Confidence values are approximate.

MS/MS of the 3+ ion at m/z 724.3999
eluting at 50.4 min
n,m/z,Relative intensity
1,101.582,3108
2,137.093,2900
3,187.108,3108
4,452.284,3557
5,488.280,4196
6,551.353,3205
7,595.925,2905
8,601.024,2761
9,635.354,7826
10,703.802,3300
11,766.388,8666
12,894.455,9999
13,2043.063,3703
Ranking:
  VAGPLIVATGLADVQMFDVVR - 0.90
Elemental formula: C98H163N25O28S
Theoretical neutral mass: 2170.1820 Da
Intensity explained: 40%
Bonds covered: 4 of 20
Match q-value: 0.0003
Protein match: V-type ATP synthase alpha chain (atpA, A0A4P9CF48)
Species: Eubacterium maltosivorans
Measured neutral mass: 2170.178 Da
Residues whose order the peaks leave open: V1-I6, V7-Q15, D18-R21
What each peak is:
ion	m/z
y4	488.280
b6	551.353
y5	635.354
y6	766.388

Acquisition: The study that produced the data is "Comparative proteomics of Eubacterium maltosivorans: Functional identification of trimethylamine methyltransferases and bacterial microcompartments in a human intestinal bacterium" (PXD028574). Species sampled: Eubacterium maltosivorans. The sample: material: cells; medium: basal medium with 2.5 g/L peptone and 2.5 g/L yeast extract; treatment: carnitine; dose: 20 mM; time: late exponential phase. The peptides come from proteins digested with trypsin. Which instrument and fragmentation? Orbitrap Exploris 480 and HCD.